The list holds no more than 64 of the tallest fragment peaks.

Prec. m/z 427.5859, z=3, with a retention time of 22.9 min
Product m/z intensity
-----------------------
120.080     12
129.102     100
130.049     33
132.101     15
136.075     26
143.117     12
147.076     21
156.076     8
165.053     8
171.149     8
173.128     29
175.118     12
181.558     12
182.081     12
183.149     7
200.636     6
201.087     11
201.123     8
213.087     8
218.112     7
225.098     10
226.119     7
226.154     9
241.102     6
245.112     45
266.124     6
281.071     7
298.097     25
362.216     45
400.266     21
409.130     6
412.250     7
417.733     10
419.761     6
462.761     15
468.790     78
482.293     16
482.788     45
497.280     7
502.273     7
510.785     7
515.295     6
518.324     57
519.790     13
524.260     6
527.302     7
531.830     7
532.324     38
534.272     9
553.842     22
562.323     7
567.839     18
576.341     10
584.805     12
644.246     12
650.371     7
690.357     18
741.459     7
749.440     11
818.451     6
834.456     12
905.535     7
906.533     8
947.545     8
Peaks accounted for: {"y1 +Q": 147.076, "y2 +A": 218.112, "b6²⁺": 362.216, "b8²⁺ +QI": 482.788, "b9²⁺ +V": 532.324, "b10²⁺ +A": 567.839, "y1-NH3": 130.049, "y2-NH3": 201.087, "b7-NH3": 834.456, "b7-NH3²⁺": 417.733, "b8-NH3": 947.545, "a2": 171.149}
Best match: VVRPRDQIVAQ (0.90)
Molecular formula: C55H97N19O16
Calculated mass: 1279.7361 Da
Share of listed intensity explained: 24%
Bonds covered: 4 of 10
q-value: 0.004
Taxon: Homo sapiens
Cleavage: one end was not made by the enzyme
Residues whose order the peaks leave open: V1-D6, Q7-I8

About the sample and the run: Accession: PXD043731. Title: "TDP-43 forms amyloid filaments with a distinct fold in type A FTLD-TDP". Species: Homo sapiens. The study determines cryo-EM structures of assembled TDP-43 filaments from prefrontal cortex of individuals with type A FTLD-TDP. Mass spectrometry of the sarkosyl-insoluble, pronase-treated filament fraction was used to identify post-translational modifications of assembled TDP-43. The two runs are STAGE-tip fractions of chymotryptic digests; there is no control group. Proteolysis: chymotrypsin. MS instrument: Orbitrap Eclipse | fragmentation: HCD.